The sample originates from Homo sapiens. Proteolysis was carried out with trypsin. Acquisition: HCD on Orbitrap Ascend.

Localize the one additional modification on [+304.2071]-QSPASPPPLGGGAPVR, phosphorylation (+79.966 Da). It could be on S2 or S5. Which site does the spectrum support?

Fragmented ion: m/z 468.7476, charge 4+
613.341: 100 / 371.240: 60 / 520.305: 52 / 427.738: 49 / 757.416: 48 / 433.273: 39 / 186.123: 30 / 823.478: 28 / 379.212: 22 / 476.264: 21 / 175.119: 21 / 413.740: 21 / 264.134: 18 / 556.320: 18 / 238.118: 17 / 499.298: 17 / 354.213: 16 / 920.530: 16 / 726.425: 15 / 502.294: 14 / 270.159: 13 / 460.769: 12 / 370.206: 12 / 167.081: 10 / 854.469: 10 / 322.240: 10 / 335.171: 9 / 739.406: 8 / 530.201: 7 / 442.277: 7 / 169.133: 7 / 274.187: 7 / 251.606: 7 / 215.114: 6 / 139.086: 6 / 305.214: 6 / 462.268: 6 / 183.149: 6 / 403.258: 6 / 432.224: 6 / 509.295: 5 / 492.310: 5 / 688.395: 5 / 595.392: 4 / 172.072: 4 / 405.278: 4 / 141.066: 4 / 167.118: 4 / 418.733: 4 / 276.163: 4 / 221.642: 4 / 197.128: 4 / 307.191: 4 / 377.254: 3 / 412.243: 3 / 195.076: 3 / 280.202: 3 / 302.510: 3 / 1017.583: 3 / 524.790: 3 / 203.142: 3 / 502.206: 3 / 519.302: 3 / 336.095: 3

S5 is the modified position, so the peptide reads [+304.2071]-QSPAS[+79.9663]PPPLGGGAPVR. Supporting ion data: b2 at 520.305 and b4 at 688.395. Fit: S5, not S2.

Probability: 99%
Labelled peaks:
169.133	internal PV-CO
172.072	internal GGG
175.119	y1
186.123	y3²⁺
197.128	internal PV
221.642	y4²⁺
274.187	y2
305.214	cleaved tag
336.095	internal PAS[+79.9663]
354.213	y3-NH3
371.240	y3
405.278	a1
412.243	y9²⁺
433.273	b1
442.277	y4
460.769	y10²⁺
462.268	internal PPPLG
492.310	a2
499.298	y5
502.294	b2-H2O
509.295	y11²⁺
520.305	b2
530.201	internal PAS[+79.9663]PP
556.320	y6
613.341	y7
688.395	b4
726.425	y8
757.416	b5-H3PO4
823.478	y9
854.469	b6-H3PO4
920.530	y10
1017.583	y11